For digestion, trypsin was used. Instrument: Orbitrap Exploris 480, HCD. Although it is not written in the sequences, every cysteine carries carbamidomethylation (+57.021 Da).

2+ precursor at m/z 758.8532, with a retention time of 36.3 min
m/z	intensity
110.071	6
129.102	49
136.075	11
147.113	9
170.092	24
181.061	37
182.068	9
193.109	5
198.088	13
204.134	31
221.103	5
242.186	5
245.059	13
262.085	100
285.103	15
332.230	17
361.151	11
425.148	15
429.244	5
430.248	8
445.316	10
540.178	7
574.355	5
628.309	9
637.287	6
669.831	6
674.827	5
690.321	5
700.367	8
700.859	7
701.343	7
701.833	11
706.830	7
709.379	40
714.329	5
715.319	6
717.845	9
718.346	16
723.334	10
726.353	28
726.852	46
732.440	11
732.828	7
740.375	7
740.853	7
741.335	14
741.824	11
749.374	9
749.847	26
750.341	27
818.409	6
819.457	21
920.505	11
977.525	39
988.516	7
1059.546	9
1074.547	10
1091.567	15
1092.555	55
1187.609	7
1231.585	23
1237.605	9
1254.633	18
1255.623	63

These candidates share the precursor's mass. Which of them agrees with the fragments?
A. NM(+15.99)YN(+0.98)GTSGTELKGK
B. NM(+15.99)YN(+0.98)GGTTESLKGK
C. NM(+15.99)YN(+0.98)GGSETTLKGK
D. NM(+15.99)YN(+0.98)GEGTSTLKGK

Option A.

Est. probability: 99%
Peaks accounted for: 147.113 -> y1+; 204.134 -> y2+; 332.230 -> y3+; 445.316 -> y4+; 574.355 -> y5+; 819.457 -> y8+; 920.505 -> y9+; 977.525 -> y10+; 1092.555 -> y11+; 1255.623 -> y12+; 628.309 -> y12++; 701.833 -> y13++; 262.085 -> b2+; 425.148 -> b3+; 540.178 -> b4+; 129.102 -> y1-H2O+; 1074.547 -> y11-H2O+; 1237.605 -> y12-H2O+; 669.831 -> y13-CH4SO++; 198.088 -> b2-CH4SO+; 245.059 -> b2-NH3+; 361.151 -> b3-CH4SO+; 726.852 -> precursor-CH4SO++; 749.847 -> precursor-H2O++; 750.341 -> precursor-NH3++; 242.186 -> LK internal; 136.075 -> immonium Y